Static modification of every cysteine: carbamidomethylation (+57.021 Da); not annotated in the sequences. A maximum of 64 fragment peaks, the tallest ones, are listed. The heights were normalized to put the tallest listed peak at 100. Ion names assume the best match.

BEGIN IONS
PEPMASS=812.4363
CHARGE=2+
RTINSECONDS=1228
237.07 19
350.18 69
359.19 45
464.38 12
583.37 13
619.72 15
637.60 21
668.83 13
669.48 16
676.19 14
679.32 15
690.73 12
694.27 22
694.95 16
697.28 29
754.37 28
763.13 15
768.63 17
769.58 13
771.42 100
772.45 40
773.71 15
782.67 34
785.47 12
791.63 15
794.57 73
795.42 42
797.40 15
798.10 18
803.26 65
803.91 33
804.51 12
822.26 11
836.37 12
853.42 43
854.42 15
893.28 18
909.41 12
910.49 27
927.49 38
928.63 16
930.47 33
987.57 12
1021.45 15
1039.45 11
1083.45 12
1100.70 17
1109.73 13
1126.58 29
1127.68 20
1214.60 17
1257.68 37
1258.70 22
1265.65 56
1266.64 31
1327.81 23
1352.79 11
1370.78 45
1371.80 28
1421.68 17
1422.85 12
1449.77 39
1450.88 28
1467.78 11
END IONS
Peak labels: 771.42: y7, 350.18: b3, 803.26: prec-H2O++, 1265.65: b11, 359.19: y3, 853.42: b7, 772.45: y7 isotope, 1449.77: b13, 927.49: y8, 1266.64: b11 isotope, 1126.58: y10-NH3, 697.28: b6, 1450.88: b13 isotope, 910.49: y8-NH3, 694.27: y12++, 1127.68: y10-NH3 isotope, 237.07: b2, 928.63: y8 isotope, 854.42: b7 isotope, 679.32: b6-H2O, 763.13: y13++, 668.83: b12++, 464.38: y8++, 836.37: b7-NH3
Matches:
* VHLMSERPSVEALR | confident, 99%
Molecular formula: C69H118N22O21S | Error: +1.1 ppm | Bonds covered: 8 of 13 | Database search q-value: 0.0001 | Observed mass: 1622.858 Da

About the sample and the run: The sample was sourced from Trypanosoma brucei brucei TREU927. Conditions of this sample: strain: TREU927; material: affinity-purified mitoribosomal small subunit assembly intermediate. enzyme=trypsin. Data were collected on LTQ Orbitrap Elite. Fragment m/z values are accurate only to about 0.5.